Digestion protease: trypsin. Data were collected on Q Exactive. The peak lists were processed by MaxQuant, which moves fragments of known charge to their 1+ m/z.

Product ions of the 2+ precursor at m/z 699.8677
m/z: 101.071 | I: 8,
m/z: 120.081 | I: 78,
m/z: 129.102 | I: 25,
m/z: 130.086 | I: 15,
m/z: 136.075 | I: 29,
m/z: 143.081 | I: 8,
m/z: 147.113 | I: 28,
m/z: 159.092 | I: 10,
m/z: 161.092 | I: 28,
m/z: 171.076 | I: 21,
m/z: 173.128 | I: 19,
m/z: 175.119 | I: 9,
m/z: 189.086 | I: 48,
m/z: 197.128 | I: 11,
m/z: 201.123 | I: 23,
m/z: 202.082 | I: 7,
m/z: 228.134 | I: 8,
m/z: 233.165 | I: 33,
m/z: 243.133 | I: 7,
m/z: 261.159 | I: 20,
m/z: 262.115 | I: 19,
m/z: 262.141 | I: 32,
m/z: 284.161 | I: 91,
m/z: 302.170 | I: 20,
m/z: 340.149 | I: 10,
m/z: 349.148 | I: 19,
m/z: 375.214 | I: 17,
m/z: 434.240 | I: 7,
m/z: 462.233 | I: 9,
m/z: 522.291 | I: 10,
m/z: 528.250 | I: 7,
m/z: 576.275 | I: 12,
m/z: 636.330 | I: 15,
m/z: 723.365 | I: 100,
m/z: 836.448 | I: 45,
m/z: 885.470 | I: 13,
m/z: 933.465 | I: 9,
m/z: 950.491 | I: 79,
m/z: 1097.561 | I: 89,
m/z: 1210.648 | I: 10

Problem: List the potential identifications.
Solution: TSLFNLSNFIDK, near certain, 99%

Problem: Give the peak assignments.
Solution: 120.08 [F immonium], 129.10 [y1-H2O], 130.09 [y1-NH3], 147.11 [y1], 161.09 [a2], 171.08 [b2-H2O], 173.13 [int. SL-CO], 189.09 [b2], 201.12 [int. SL], 202.08 [int. SN], 228.13 [int. NL], 233.17 [int. LF-CO], 261.16 [int. LF], 262.14 [y2], 284.16 [b3-H2O], 302.17 [b3], 349.15 [int. SNF], 462.23 [int. SLFN], 522.29 [y4], 636.33 [y5], 723.37 [y6], 836.45 [y7], 933.47 [y8-NH3], 950.49 [y8], 1097.56 [y9], 1210.65 [y10]

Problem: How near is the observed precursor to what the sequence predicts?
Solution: m/z (calc) = 699.8668; error = +1.3 ppm.

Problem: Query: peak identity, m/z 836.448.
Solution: The annotation at m/z 836.448 is y7, which stands for the last 7 residues (LSNFIDK), charge 1+.